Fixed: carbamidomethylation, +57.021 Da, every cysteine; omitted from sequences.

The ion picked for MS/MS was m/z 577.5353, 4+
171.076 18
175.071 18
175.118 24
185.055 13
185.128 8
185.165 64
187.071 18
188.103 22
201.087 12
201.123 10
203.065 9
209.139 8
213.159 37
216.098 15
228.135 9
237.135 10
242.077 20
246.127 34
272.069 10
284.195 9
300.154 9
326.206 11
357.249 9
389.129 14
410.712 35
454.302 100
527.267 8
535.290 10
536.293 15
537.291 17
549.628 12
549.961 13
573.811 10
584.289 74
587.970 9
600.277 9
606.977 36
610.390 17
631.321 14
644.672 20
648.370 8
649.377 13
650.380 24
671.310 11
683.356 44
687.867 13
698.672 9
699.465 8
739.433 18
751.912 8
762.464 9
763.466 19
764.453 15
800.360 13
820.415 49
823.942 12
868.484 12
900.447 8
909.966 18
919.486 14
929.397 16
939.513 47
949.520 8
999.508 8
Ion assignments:
175.12: y1
188.10: a2
216.10: b2
410.71: y7++
527.27: y4
549.63: y15+++
549.96: y15+++ isotope
573.81: y10++
584.29: y5
587.97: y16+++
606.98: y17+++
631.32: y11++
644.67: y18+++
683.36: y6
687.87: y12++
751.91: y13++
820.42: y7
823.94: y15++
909.97: y17++
919.49: y8
First choice: NTCIGDGSKLDNLVHVGHNTR 99%
Modifications: only the fixed ones
Molecular formula: C94H155N33O33S
Error: -2.8 ppm
Backbone bonds with an ion: 15 of 20
Residues whose order the peaks leave open: N1-T2, G7-S8, N12-L13, H18-T20
Probable co-eluting peptide: VLAEEGVPPLK [z=2] - b2 213.16, b3 284.20, y3 357.25, y4 454.30, y6 610.39, y7 739.43, y9 939.51

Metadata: The study's record names Alteromonas macleodii and Ruegeria pomeroyi DSS-3. Recorded for this sample: strain: DSS-3; material: cells; medium: acetate. Proteolysis was carried out with trypsin. Spectrometer: Orbitrap Fusion.